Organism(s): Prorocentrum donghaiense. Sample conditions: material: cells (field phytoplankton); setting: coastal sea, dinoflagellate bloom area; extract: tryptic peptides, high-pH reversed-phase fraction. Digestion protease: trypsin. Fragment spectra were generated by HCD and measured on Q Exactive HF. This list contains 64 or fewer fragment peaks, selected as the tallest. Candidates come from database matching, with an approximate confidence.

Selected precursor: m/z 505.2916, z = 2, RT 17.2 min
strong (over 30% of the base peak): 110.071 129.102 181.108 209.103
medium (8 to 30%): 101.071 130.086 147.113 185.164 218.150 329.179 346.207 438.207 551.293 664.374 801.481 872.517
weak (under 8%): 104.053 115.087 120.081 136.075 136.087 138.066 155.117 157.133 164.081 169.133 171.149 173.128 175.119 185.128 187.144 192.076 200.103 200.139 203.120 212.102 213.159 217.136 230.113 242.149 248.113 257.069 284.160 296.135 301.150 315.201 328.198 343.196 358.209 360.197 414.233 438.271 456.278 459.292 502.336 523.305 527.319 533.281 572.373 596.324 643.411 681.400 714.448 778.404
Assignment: HASAALLQAK
ID confidence: 99%
Competing matches: none found
Modifications: none
Elemental formula: C44H76N14O13
Calculated mass: 1008.5716 Da
Explained intensity: 77%
Bonds covered: 9 of 9
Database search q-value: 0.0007
From protein: Uncharacterized protein (PCOR1329_LOCUS8920, A0ABN9QCE0)
Residues: 149-158
Interpreted peaks: Imm-Q = 101.071, Imm-H = 110.071, y1-H2O = 129.102, y1-NH3 = 130.086, y1 = 147.113, AL-CO internal = 157.133, a2 = 181.108, AL internal = 185.128, QA internal = 200.103, y2-H2O = 200.139, b2 = 209.103, ASA-H2O internal = 212.102, y2 = 218.150, ASA internal = 230.113, LQ internal = 242.149, b3 = 296.135, ASAA internal = 301.150, y3-H2O = 328.198, y3-NH3 = 329.179, SAAL internal = 343.196, y3 = 346.207, b5 = 438.207, y4 = 459.292, b6-H2O = 533.281, b6 = 551.293, y5 = 572.373, y6 = 643.411, b7 = 664.374, y7 = 714.448, y8 = 801.481, y9 = 872.517